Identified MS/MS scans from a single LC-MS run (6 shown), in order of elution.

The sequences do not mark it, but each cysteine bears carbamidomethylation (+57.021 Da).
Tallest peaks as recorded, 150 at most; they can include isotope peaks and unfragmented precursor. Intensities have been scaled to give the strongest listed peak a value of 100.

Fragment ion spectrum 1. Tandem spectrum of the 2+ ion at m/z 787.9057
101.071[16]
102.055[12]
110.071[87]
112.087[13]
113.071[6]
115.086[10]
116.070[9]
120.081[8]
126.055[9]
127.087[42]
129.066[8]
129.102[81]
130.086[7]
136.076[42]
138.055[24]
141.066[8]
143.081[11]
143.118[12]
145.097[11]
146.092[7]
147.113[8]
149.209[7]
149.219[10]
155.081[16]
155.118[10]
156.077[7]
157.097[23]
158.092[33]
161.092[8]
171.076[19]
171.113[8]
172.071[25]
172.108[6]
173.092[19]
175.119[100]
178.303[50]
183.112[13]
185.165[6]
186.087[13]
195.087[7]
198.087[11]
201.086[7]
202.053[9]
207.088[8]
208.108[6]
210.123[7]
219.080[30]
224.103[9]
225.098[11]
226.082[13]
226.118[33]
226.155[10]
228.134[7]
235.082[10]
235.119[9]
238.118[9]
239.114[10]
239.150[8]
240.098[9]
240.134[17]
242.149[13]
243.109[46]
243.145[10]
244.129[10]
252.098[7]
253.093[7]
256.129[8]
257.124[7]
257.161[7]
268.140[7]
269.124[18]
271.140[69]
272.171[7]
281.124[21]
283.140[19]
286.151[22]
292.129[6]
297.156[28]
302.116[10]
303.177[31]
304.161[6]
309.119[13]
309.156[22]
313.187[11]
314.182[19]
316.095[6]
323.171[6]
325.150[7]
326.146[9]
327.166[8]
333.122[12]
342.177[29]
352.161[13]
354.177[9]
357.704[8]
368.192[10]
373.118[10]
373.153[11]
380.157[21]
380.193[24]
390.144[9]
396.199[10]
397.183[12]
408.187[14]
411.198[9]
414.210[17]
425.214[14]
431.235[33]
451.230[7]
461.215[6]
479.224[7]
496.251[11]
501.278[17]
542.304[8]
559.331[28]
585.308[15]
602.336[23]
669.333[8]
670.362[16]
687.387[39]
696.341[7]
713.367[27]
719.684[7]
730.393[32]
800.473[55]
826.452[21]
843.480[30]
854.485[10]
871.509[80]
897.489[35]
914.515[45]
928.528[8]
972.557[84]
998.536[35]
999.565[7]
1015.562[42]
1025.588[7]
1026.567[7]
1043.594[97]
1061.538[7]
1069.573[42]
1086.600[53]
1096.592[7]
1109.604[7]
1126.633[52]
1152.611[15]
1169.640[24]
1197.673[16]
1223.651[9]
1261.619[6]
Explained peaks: y1 175.119 | a2 129.102 | b3 271.140 | y9 1086.600 | int GNA 243.109 | y7 914.515 | y9-NH3 1069.573 | y8 1015.562 | y8-NH3 998.536 | y7-NH3 897.489 | y1-NH3 158.092 | int ATA-H2O 226.118 | y3 431.235 | y5 730.393 | y2 303.177 | y6 843.480 | b4 342.177 | y5-NH3 713.367 | y10-CH4SO 1169.640 | y4 602.336 | b2 157.097 | y2-NH3 286.151 | y6-NH3 826.452 | a4 314.182 | y3-NH3 414.210 | immonium Q 101.071 | y4-NH3 585.308 | b5-CH4SO 425.214 | immonium R-NH3 112.087 | int NAM(ox) 333.122 | b6-CH4SO 496.251 | int AIQ 313.187 | a3 243.145 | int ATA 244.129 | int GNAM(ox) 390.144 | b4-NH3 325.150
Leading candidate: VGNAM(ox)ATAIQK(carb)QQR, probability 0.90

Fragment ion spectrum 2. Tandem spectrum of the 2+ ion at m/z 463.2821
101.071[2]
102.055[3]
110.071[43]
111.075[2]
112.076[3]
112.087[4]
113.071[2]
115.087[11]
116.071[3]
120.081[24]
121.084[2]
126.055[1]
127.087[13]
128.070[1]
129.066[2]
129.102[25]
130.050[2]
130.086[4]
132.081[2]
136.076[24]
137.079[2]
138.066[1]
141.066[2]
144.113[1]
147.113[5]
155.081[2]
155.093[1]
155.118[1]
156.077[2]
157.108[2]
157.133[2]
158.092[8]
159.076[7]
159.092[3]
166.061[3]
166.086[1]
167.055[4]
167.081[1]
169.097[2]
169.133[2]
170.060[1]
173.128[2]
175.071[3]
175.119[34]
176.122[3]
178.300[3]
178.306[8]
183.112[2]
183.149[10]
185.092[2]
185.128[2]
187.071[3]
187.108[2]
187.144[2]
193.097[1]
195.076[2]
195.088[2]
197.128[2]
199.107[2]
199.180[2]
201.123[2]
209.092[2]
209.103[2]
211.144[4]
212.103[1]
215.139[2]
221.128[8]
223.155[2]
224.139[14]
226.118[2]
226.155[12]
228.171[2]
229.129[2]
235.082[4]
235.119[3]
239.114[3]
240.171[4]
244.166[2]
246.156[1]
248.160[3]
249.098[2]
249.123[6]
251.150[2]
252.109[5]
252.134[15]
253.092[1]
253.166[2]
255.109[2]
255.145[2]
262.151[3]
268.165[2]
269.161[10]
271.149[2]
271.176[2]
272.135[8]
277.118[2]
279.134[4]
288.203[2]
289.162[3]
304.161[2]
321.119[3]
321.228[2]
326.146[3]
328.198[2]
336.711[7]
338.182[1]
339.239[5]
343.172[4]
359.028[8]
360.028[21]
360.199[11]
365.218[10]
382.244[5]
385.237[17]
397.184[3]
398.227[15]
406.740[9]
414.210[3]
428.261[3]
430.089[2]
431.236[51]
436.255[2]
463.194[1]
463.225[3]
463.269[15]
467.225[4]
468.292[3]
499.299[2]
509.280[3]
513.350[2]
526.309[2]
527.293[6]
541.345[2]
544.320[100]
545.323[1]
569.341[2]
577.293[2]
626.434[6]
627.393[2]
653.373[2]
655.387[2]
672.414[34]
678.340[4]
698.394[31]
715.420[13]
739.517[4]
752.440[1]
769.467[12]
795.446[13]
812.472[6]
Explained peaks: y5 544.320 | y4 431.236 | y1 175.119 | y6-NH3 698.394 | y7-NH3++ 398.227 | y7-NH3 795.446 | y6 715.420 | y3 360.199 | a2 183.149 | b3-NH3 365.218 | int PK(carb) 269.161 | y7++ 406.740 | y1-NH3 158.092 | y2-NH3 272.135 | y7 812.472 | y5-NH3 527.293 | b3 382.244 | immonium R-NH3 112.087 | b2 211.144 | y3-NH3 343.172 | y4-NH3 414.210 | y1 isotope 176.122 | y2 289.162 | int LA-CO 157.133 | int LA 185.128 | y1-H2O 157.108 | y2-H2O 271.149 | y5 isotope 545.323
Leading candidate: LPK(carb)LAANR, probability 0.85; (carb)-LPKLAANR, probability 0.05

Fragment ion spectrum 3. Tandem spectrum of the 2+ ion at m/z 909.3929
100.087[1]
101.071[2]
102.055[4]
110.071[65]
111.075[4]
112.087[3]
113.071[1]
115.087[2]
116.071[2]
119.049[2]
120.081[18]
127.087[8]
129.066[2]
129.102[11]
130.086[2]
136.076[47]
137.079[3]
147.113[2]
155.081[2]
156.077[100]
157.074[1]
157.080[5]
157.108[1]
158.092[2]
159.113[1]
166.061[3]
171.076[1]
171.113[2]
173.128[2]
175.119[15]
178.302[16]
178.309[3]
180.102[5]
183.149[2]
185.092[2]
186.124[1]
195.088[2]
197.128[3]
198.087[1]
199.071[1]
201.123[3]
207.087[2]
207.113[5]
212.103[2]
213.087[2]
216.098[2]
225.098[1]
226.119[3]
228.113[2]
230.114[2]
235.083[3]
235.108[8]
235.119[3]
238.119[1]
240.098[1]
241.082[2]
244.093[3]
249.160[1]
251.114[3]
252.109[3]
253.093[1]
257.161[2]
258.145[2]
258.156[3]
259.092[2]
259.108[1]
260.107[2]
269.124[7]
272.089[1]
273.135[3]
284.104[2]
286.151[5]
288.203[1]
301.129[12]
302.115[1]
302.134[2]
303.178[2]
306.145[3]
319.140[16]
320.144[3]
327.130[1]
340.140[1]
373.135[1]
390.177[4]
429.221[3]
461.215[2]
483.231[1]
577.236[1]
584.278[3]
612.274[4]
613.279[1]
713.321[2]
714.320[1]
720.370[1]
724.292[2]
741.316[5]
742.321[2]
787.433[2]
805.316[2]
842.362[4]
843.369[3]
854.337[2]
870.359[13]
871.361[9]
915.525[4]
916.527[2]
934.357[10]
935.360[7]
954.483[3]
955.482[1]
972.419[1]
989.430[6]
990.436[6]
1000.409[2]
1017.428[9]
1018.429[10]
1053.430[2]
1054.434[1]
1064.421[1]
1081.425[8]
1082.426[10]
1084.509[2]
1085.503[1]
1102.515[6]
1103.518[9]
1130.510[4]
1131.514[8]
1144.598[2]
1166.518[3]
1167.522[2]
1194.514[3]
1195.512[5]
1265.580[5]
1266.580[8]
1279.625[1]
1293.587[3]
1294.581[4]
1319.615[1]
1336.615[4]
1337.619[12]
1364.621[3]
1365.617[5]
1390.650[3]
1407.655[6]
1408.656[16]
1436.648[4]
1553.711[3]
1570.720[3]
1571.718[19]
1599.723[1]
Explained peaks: y1 156.077 | immonium H 110.071 | immonium Y 136.076 | immonium F 120.081 | y2 319.140 | b7-CH4SO 870.359 | y2-H2O 301.129 | b7 934.357 | b8-CH4SO isotope 1018.429 | b8 isotope 1082.426 | b7-CH4SO isotope 871.361 | b8-CH4SO 1017.428 | b8 1081.425 | int YA 235.108 | b2-NH3 269.124 | b7 isotope 935.360 | y1 isotope 157.080 | b2 286.151 | b12-H2O++ 741.316 | int YA-CO 207.113 | b9-CH4SO 1130.510 | a1 102.055 | immonium H isotope 111.075 | b5-CH4SO 612.274 | y3 390.177 | immonium Y isotope 137.079 | a2 258.156 | int YAA 306.145 | int NE 244.093 | b9 1194.514 | immonium R-NH3 112.087 | a9 1166.518 | y2 isotope 320.144 | y2-H2O isotope 302.134 | int EE-H2O 241.082 | a9 isotope 1167.522 | b6 805.316 | y4 461.215 | int EE 259.092 | int NE-CO 216.098 | a8 1053.430 | a8 isotope 1054.434 | b5-CH4SO isotope 613.279 | b4-CH4SO 483.231 | int NEE 373.135
Leading candidate: ERM(ox)NEEEFIYAAYH, probability 0.99

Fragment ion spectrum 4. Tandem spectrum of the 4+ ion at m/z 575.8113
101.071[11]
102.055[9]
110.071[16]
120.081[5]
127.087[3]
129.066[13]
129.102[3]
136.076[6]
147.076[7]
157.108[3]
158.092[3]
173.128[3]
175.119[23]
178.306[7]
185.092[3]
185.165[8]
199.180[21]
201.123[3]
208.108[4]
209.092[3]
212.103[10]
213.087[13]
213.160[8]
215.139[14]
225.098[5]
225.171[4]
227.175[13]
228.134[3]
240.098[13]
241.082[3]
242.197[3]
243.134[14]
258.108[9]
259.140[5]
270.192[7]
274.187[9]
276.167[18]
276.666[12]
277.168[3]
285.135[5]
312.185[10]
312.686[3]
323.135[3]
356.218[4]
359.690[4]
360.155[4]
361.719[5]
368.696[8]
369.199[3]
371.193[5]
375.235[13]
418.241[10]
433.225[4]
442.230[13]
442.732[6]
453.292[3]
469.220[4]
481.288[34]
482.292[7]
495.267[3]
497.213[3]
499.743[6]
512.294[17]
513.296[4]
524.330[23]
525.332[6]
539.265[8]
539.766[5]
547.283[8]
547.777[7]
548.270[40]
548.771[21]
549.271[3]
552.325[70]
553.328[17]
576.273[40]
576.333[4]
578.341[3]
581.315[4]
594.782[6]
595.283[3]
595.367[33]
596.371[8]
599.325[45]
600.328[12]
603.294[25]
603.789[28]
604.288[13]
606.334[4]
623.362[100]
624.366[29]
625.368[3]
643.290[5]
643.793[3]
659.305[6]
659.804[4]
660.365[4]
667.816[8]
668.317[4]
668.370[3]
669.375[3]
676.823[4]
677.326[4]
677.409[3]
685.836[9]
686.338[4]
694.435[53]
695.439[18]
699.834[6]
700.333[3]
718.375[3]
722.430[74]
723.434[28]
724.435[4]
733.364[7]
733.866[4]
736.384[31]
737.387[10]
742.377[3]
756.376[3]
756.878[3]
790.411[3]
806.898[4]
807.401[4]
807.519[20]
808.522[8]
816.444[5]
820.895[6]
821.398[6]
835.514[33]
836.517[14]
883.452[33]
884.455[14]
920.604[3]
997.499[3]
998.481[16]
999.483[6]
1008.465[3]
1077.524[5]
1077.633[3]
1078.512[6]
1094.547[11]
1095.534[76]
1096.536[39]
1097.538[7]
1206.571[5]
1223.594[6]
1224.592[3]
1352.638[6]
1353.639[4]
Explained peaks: b6 623.362 | y9 1095.534 | b7 722.430 | b5 552.325 | a7 694.435 | y5 599.325 | y9++ 548.270 | y9 isotope 1096.536 | b4 481.288 | a6 595.367 | y7 883.452 | b8 835.514 | y6 736.384 | b6 isotope 624.366 | y10-NH3++ 603.789 | b7 isotope 723.434 | y10-H2O++ 603.294 | a5 524.330 | y1 175.119 | y9++ isotope 548.771 | int LL-CO 199.180 | a8 807.519 | a7 isotope 695.439 | y4 512.294 | b5 isotope 553.328 | immonium H 110.071 | y8 998.481 | b8 isotope 836.517 | int LE-CO 215.139 | y7 isotope 884.455 | int LE 243.134 | y10-NH3++ isotope 604.288 | int LL 227.175 | y3 375.235 | y7++ 442.230 | int EQ-H2O 240.098 | int PN(deam) 213.087 | y5 isotope 600.328 | immonium Q 101.071 | y6 isotope 737.387 | int PN 212.103 | b6++ 312.185 | int EQ 258.108 | y2 274.187 | immonium E 102.055 | int VL-CO 185.165 | y9-H2O++ 539.265 | y11-H2O++ 667.816 | a8 isotope 808.522 | a6 isotope 596.371 | int VL 213.160 | y6++ 368.696 | b2 270.192 | y9 2nd isotope 1097.538 | b4 isotope 482.292 | y12++ 733.364 | y11 1352.638 | y8 isotope 999.483 | a5 isotope 525.332 | y8++ 499.743 | y10 1223.594 | y9-NH3 1078.512 | y7++ isotope 442.732 | immonium F 120.081 | y9-H2O 1077.524 | int FH 285.135 | y10-NH3 1206.571 | b7++ 361.719 | int LEQ 371.193 | y9-H2O++ isotope 539.766 | int HS 225.098 | y6-H2O++ 359.690 | y12++ isotope 733.866 | y5-H2O 581.315 | int PN(deam)F 360.155 | int LLE 356.218 | y11++ isotope 677.326 | y11-H2O++ isotope 668.317 | y11++ 676.823 | y7-H2O++ 433.225 | b6-NH3 606.334 | y4 isotope 513.296 | y11 isotope 1353.639 | b7 2nd isotope 724.435 | y6-H2O 718.375 | a4 453.292 | y4-NH3 495.267 | int TV-CO 173.128 | y1-NH3 158.092 | int PN(deam)FH 497.213 | y6++ isotope 369.199 | y1-H2O 157.108 | b6 2nd isotope 625.368 | y9++ 2nd isotope 549.271 | b6++ isotope 312.686 | b10 1077.633 | int TV 201.123 | int PN(deam)-CO 185.092 | b2-NH3++ 127.087 | y10 isotope 1224.592 | a2 242.197
Leading candidate: RIPNAAVLLEQPN(deam)FHSHTVR, probability 0.99

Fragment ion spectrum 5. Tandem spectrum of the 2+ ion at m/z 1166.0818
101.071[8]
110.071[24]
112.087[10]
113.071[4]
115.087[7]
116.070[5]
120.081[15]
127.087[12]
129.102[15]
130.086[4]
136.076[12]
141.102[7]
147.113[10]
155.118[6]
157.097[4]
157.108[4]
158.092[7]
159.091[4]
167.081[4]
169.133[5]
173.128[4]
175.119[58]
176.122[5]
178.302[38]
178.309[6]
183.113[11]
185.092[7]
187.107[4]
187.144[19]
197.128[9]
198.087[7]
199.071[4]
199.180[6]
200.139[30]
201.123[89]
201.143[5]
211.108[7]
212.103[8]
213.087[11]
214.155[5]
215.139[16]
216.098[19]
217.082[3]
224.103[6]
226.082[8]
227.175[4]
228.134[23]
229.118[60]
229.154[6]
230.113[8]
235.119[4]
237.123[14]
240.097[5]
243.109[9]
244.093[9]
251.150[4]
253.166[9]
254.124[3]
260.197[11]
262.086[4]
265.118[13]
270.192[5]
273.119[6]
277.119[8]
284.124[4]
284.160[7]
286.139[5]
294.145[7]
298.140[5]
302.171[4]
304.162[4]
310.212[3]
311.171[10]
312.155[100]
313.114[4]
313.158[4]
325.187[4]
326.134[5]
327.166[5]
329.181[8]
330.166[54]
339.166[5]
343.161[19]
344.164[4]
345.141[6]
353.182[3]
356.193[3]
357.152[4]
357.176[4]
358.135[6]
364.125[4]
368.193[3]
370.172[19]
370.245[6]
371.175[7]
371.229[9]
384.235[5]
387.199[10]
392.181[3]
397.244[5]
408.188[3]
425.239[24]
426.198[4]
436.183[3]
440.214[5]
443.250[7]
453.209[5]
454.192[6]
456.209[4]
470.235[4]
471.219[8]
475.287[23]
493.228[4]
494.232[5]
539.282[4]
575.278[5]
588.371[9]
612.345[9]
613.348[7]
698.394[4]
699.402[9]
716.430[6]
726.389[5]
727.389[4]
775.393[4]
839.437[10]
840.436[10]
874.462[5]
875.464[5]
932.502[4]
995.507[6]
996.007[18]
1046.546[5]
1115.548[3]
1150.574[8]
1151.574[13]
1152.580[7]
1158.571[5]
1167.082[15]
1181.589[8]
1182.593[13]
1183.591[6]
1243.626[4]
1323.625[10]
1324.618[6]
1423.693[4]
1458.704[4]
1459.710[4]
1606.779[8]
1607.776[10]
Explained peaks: y1 175.119 | a2 200.139 | b2 228.134 | b3 343.161 | y3-NH3 370.172 | immonium F 120.081 | y3 387.199 | immonium R-NH3 112.087 | b5 612.345 | b11 1181.589 | y4-NH3 471.219 | y10 1150.574 | y3-NH3 isotope 371.175 | y1-NH3 158.092 | b5 isotope 613.348 | b2-NH3 211.108 | y2-NH3 273.119 | y5 575.278 | y1 isotope 176.122 | b3-NH3 326.134 | y8 isotope 875.464 | b6 726.389 | y8 874.462 | a2 isotope 201.143 | y1-H2O 157.108 | a6 698.394 | y7 775.393 | b3 isotope 344.164 | b6 isotope 727.389 | y4-H2O 470.235
Leading candidate: NIDLRNPSVGDFEVSISTPDR, probability 0.90

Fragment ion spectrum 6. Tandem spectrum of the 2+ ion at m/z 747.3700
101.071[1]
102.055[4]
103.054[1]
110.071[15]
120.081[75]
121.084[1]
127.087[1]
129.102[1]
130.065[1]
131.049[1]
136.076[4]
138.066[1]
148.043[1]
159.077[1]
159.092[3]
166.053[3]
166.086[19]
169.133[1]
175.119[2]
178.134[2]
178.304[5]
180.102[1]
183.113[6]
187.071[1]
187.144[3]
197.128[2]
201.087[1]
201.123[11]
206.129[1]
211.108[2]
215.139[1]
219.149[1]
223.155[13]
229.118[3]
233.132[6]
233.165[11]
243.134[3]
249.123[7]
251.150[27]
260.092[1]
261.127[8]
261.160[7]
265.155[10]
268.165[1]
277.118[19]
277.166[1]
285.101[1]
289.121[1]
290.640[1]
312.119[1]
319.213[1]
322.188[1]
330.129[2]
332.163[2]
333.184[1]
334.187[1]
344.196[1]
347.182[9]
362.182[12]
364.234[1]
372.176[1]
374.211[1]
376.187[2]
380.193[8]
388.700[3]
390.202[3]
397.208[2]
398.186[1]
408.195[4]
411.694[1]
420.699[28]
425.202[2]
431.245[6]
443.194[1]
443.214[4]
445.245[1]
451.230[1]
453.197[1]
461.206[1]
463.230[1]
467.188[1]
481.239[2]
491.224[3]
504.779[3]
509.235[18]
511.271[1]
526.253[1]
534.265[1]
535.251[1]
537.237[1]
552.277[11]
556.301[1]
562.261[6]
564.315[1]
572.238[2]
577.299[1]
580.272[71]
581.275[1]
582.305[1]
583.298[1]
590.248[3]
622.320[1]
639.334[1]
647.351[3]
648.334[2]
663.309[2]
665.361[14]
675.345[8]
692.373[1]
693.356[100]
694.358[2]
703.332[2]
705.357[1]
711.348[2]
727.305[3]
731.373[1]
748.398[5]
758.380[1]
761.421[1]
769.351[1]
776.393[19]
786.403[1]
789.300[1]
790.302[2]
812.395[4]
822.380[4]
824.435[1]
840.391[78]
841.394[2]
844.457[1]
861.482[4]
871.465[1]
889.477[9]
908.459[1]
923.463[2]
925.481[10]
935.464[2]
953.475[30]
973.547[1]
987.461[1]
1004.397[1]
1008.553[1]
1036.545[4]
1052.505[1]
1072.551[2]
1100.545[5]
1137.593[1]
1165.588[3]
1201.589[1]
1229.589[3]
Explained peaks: b6 693.356 | b7 840.391 | immonium F 120.081 | b5 580.272 | b8 953.475 | b7++ 420.699 | b2 251.150 | b7-CH4SO 776.393 | y1 166.086 | int FE 277.118 | b4 509.235 | immonium H 110.071 | a6 665.361 | a2 223.155 | b3-H2O 362.182 | int EV-CO 201.123 | int LF-CO 233.165 | a5 552.277 | y2 265.155 | a8 925.481 | b8-CH4SO 889.477 | b6++ 347.182 | b3 380.193 | int IM(ox) 261.127 | b6-H2O 675.345 | int LF 261.160 | int FE-CO 249.123 | int IM(ox)-CO 233.132 | b5-H2O 562.261 | b9 1100.545 | b7-H2O 822.380 | int LEEA 443.214 | int M(ox)LF 408.195 | a7 812.395 | b9-CH4SO 1036.545 | immonium E 102.055 | b4-H2O 491.224 | b10-CH4SO 1165.588 | int LE 243.134 | int LFE 390.202 | int EV 229.118 | b10 1229.589 | int AIM(ox) 332.163 | int EEA 330.129 | a4 481.239 | a9 1072.551 | y3-H2O 376.187 | b6 isotope 694.358 | int EV-H2O 211.108 | b7 isotope 841.394 | b8-H2O 935.464 | int LEE 372.176 | int M(ox)LFE 537.237 | int EEA-H2O 312.119 | int AIM(ox)L 445.245 | int LE-CO 215.139 | int IM(ox)L 374.211 | b5 isotope 581.275 | b7-H2O++ 411.694 | a10 1201.589 | int EAIM(ox) 461.206 | int EA 201.087 | immonium F isotope 121.084
Leading candidate: HLEEAIM(ox)LFEVF, probability 0.99

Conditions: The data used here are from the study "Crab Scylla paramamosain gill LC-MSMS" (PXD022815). Sample source (organism): Scylla paramamosain. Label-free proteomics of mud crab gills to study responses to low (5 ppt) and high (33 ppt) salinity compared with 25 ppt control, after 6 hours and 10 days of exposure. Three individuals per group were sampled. Gill proteins extracted with 8 M urea and sonication, cleaned up, separated by SDS-PAGE in five fractions, in-gel trypsin digestion, fractions pooled; C18 nanoLC with 194 min gradient on Orbitrap Fusion Lumos, DDA HCD; MaxQuant LFQ. The digestion used trypsin. Fragmentation was carried out by HCD, with Orbitrap Fusion Lumos as the instrument.